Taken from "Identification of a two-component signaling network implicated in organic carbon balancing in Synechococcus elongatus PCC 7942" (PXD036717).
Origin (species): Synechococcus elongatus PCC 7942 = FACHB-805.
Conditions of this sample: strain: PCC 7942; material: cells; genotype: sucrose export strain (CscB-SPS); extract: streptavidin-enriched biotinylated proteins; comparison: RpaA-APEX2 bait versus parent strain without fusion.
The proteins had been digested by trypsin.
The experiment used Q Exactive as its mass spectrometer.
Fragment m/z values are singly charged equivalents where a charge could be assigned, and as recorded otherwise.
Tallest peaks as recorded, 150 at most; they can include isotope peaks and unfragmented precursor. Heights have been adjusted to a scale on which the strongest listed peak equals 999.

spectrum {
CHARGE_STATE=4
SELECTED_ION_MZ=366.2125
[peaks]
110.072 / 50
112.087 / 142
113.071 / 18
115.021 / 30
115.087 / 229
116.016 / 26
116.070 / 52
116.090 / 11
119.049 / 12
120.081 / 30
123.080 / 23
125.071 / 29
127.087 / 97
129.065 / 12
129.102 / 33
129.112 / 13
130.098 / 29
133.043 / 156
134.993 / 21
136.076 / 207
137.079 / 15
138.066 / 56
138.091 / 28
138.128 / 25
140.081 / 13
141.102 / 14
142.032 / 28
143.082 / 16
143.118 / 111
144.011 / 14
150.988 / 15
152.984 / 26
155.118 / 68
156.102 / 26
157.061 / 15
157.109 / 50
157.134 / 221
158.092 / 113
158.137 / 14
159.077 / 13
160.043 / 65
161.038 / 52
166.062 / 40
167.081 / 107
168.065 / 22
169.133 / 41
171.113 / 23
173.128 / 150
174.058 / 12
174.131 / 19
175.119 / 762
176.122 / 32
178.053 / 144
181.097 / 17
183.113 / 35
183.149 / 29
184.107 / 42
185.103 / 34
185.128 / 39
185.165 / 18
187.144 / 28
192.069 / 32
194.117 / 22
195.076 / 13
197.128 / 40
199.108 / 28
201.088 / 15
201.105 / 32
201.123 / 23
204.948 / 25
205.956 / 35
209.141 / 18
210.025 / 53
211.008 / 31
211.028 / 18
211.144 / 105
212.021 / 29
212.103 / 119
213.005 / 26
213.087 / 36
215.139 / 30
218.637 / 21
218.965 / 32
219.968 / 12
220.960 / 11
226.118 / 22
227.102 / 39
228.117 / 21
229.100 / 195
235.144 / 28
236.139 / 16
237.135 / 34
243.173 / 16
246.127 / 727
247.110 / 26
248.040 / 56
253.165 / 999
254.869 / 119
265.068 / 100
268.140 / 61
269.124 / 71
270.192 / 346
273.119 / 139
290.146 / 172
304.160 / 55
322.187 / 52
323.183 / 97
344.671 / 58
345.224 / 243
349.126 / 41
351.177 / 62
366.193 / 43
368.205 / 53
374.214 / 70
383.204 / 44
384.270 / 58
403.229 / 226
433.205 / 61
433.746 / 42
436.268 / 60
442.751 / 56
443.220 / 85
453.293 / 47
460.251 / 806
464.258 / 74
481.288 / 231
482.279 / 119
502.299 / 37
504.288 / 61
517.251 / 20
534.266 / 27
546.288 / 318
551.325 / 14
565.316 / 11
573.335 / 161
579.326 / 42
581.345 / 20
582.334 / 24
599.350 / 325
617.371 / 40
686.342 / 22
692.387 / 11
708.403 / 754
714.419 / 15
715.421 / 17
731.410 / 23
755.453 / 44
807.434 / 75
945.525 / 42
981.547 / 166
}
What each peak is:
253.17,b2-NH3
175.12,y1
270.19,b2
599.35,y5
481.29,b4
403.23,y3
290.15,y2
981.55,y8
112.09,Imm-R-NH3
273.12,y2-NH3
158.09,y1-NH3
127.09,b2-NH3²⁺
464.26,b4-NH3
442.75,y7²⁺
368.21,int. RPN
157.11,y1-H2O
453.29,a4
383.20,int. PER
755.45,y6
579.33,int. PERPV
433.75,y7-H2O²⁺
502.30,y4
176.12,y1 isotope
581.35,y5-H2O
129.11,Imm-R
Proposed peptide: LRPNPERPVIDR
Match probability: 99%
Modifications: none
Share of listed intensity explained: 33%
Precursor neutral mass: 1460.821 Da
Residues whose order the peaks leave open: L1-R2, P3-N4